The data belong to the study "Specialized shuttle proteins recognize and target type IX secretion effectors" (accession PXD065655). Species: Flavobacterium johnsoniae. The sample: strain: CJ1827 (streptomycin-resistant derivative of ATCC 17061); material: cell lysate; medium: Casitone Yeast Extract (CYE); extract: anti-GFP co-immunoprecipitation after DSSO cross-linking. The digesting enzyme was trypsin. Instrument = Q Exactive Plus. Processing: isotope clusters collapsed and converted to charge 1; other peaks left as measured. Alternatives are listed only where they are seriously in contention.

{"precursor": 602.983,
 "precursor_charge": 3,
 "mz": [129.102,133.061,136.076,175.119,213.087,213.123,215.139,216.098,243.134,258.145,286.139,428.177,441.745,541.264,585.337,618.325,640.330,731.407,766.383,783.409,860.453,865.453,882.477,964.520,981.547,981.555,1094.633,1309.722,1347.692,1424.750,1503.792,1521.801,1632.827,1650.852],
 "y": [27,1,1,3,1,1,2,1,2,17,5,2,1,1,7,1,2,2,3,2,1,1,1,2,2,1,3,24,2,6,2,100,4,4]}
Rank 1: VE[+57.0215]PDSQIVVPERPER
How sure: tentative, 50%
Not ruled out: [+57.0215]-VEPDSQIVVPERPER, doubtful, 35%
Localization is not certain.
Source protein: Polysaccharide export protein (Fjoh_0353, A5FN31)
Residues: 789-803
Protein's organism: Flavobacterium johnsoniae
Measured neutral mass: 1805.927 Da
Ion assignments (best match): 175.119: y(1) +R | 783.409: y(6) | 882.477: y(7) +V | 441.745: y(7)²⁺ | 981.547: y(8) +V | 1094.633: y(9) +I | 1309.722: y(11) +SQ | 1424.750: y(12) +D | 1521.801: y(13) +P | 286.139: b(2) +VE[+57.0215] | 1503.792: b(13) | 1632.827: b(14) +E | 766.383: y(6)-NH3 | 865.453: y(7)-NH3 | 964.520: y(8)-NH3 | 258.145: a(2) | 213.087: int. PD | 216.098: int. SQ | 428.177: int. PDSQ | 541.264: int. PDSQI | 640.330: int. PDSQIV